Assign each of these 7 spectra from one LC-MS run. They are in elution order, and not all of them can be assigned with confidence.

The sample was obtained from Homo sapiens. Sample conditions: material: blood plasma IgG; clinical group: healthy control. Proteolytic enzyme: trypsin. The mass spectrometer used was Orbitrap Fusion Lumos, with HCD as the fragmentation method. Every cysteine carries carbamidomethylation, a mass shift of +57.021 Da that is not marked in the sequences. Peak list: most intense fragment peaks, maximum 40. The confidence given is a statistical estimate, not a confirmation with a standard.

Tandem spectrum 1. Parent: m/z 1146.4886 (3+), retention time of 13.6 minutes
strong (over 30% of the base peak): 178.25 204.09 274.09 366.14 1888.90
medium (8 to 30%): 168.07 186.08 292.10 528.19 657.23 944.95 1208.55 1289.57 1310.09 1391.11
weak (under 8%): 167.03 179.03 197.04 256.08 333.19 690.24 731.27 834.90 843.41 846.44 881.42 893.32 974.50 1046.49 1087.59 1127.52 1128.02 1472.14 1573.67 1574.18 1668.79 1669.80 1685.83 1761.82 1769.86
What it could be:
1. FN(HexNAc4Hex4NeuAc1)SSYLQGTNQITGR 90%
Assignments: 204.09 HexNAc oxonium; 366.14 HexHexNAc oxonium; 274.09 NeuAc-H2O oxonium; 1888.90 Y1; 657.23 HexHexNAcNeuAc oxonium; 168.07 HexNAc-2H2O oxonium; 186.08 HexNAc-H2O oxonium; 1289.57 Y5^2; 292.10 NeuAc oxonium; 1208.55 Y4^2; 944.95 Y1^2; 528.19 Hex2HexNAc oxonium; 1128.02 Y3^2 iso1; 846.44 y8; 974.50 y9; 1127.52 Y3^2; 1685.83 Y0; 1046.49 Y2^2; 1087.59 y10; 333.19 y3; 843.41 Y0^2

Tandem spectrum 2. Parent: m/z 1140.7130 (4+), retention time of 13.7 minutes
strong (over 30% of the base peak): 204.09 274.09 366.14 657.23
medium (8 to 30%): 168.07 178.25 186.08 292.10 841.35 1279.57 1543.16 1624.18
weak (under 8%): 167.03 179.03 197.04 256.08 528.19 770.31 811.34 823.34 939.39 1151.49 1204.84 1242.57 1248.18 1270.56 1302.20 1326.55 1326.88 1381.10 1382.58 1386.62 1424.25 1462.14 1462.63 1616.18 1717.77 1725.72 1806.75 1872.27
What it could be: unknown

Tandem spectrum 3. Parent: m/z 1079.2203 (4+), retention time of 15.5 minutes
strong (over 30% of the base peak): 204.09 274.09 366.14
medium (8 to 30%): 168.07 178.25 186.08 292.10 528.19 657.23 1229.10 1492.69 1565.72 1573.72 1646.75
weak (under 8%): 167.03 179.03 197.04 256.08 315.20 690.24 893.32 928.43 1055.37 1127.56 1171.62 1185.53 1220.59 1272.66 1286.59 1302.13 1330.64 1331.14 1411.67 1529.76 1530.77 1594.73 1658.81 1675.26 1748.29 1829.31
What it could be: unassigned

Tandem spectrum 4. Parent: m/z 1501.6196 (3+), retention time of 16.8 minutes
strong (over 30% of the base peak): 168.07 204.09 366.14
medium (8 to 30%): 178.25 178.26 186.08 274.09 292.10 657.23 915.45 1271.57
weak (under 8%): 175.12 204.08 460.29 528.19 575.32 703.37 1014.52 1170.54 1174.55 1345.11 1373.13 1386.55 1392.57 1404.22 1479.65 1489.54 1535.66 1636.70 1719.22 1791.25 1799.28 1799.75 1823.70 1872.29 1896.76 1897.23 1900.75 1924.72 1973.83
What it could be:
1. GLTFQQN(HexNAc3Hex6NeuAc2)ASSMCVPDQDTAIR 90%
Assignments: 366.14 HexHexNAc oxonium; 204.09 HexNAc oxonium; 168.07 HexNAc-2H2O oxonium; 657.23 HexHexNAcNeuAc oxonium; 274.09 NeuAc-H2O oxonium; 915.45 y8; 186.08 HexNAc-H2O oxonium; 292.10 NeuAc oxonium; 1271.57 Y1^2; 528.19 Hex2HexNAc oxonium; 1174.55 y10; 460.29 y4; 703.37 y6; 175.12 y1; 1014.52 y9; 1636.70 b15; 1373.13 Y2^2; 575.32 y5; 1479.65 y13

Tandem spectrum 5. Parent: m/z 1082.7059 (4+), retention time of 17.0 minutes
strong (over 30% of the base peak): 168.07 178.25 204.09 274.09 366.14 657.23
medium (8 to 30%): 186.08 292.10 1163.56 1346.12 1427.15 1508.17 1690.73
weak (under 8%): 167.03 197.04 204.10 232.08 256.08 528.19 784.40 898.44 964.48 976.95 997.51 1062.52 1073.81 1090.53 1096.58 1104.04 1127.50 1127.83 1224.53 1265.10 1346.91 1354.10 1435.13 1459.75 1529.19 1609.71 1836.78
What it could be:
1. EGYSN(HexNAc4Hex5NeuAc2)ISYIVVNHQGISSR 90%
Assignments: 366.14 HexHexNAc oxonium; 204.09 HexNAc oxonium; 274.09 NeuAc-H2O oxonium; 657.23 HexHexNAcNeuAc oxonium; 168.07 HexNAc-2H2O oxonium; 1508.17 Y5^2; 186.08 HexNAc-H2O oxonium; 292.10 NeuAc oxonium; 1427.15 Y4^2; 1163.56 Y1^2; 1346.12 Y3^2; 528.19 Hex2HexNAc oxonium; 1096.58 y10; 1265.10 Y2^2; 1459.75 y13; 898.44 y8; 784.40 y7; 997.51 y9

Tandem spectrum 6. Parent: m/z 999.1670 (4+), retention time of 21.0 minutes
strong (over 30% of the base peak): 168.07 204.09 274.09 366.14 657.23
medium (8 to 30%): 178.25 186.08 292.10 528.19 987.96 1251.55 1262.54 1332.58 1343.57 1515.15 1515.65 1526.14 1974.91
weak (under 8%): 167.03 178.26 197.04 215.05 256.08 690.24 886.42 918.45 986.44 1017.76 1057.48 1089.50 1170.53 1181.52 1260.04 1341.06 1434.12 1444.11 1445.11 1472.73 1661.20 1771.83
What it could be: no peptide assigned

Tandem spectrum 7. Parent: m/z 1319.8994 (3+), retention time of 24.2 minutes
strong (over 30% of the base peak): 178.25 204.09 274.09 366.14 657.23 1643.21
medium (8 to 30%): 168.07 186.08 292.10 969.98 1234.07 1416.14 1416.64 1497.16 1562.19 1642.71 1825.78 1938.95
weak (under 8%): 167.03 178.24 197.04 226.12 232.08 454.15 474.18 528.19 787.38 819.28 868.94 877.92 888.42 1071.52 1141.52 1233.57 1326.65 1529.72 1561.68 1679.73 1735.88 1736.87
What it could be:
1. ALPQPQNVTSLLGCTH plus an N-glycan near 2222 Da; its composition is open 90%
Assignments: 366.14 HexHexNAc oxonium; 204.09 HexNAc oxonium; 657.23 HexHexNAcNeuAc oxonium; 274.09 NeuAc-H2O oxonium; 168.07 HexNAc-2H2O oxonium; 292.10 NeuAc oxonium; 1938.95 Y1; 186.08 HexNAc-H2O oxonium; 969.98 Y1^2; 1234.07 Y4^2 iso1; 528.19 Hex2HexNAc oxonium; 226.12 internal PQ; 1233.57 Y4^2; 888.42 y8; 474.18 y4; 787.38 y7; 1735.88 Y0; 1071.52 Y2^2; 1326.65 y12